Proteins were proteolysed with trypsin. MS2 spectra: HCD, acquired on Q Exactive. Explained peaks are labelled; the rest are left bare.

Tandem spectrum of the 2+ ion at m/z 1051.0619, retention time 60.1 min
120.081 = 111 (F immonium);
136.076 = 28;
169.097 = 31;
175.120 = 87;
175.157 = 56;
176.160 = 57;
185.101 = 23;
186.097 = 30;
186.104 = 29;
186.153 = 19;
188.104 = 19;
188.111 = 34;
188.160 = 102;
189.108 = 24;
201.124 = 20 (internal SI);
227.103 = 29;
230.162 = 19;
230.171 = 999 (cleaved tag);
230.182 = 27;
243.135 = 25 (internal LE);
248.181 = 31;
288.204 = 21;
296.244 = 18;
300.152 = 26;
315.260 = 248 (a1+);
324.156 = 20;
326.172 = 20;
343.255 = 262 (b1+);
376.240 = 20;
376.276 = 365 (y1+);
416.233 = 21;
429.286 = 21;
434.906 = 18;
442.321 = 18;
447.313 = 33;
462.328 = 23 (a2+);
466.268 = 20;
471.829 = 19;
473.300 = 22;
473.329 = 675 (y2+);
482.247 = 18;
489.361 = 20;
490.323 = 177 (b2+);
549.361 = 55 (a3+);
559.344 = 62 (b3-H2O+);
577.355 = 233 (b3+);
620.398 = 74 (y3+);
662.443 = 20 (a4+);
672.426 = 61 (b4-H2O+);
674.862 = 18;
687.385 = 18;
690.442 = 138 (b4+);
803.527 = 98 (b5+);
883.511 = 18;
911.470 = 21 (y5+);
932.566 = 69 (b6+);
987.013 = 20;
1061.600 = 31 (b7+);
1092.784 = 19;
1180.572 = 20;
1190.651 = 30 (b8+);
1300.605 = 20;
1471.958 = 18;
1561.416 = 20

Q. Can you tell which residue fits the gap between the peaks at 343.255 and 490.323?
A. Observed difference: 147.068. Matching residue: phenylalanine (F). Residue mass: 147.068.

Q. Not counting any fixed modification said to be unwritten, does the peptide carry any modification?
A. Yes, a TMT 6/10/11-plex tag on the N-terminus, carbamidomethylation on C9 and a TMT 6/10/11-plex tag on K13.

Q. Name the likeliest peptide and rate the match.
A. (+229.16)-IFSILEEEC(+57.02)MFPK(+229.16)
Conf.: 99%
Runners-up: none